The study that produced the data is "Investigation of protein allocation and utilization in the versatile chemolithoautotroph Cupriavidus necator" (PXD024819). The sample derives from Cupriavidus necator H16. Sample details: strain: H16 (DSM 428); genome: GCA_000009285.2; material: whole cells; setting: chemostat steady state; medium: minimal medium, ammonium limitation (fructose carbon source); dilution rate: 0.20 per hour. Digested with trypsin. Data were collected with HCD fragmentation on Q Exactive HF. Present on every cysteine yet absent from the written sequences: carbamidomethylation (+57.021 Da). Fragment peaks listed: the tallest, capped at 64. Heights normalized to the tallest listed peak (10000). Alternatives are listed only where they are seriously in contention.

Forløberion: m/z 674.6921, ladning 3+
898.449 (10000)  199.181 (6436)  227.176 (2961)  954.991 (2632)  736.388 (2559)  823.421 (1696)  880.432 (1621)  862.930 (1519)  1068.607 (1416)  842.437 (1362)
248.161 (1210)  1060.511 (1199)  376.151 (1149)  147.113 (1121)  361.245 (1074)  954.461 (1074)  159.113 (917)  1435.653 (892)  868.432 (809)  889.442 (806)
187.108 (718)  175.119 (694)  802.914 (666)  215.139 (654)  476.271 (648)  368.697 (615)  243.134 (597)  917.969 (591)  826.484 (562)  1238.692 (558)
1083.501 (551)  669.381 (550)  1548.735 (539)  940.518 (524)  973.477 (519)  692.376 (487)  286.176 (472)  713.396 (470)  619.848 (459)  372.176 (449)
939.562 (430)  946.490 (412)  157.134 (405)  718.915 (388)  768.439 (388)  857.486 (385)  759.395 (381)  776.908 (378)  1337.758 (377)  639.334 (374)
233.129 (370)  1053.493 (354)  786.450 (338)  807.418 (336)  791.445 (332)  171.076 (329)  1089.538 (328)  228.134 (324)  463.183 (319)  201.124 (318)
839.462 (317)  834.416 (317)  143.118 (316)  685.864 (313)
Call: ILAGDRVTLEMSPYDLTK - almost certain, 99%
Molecular formula: C89H148N22O29S; Precursor error: +2.0 ppm; Explained intensity: 67%; Protein match: Translation initiation factor IF-1 1 (infA1, Q0K8Z9); Protein positions: 47-64; Species: Cupriavidus necator
Interpreted peaks:
y1 147.113
a2 199.181
internal VT 201.124
internal TL 215.139
b2 227.176
internal LE 243.134
y2 248.161
y3 361.245
y6²⁺ 368.697
internal PYD 376.151
internal SPYD 463.183
y4 476.271
y5 639.334
b13²⁺ 692.376
y6 736.388
y13²⁺ 776.908
y7 823.421
b8 826.484
y14²⁺ 834.416
y15²⁺ 862.930
y16-H2O²⁺ 889.442
y16²⁺ 898.449
b9 939.562
y8 954.461
y17²⁺ 954.991
b10 1068.607
y9 1083.501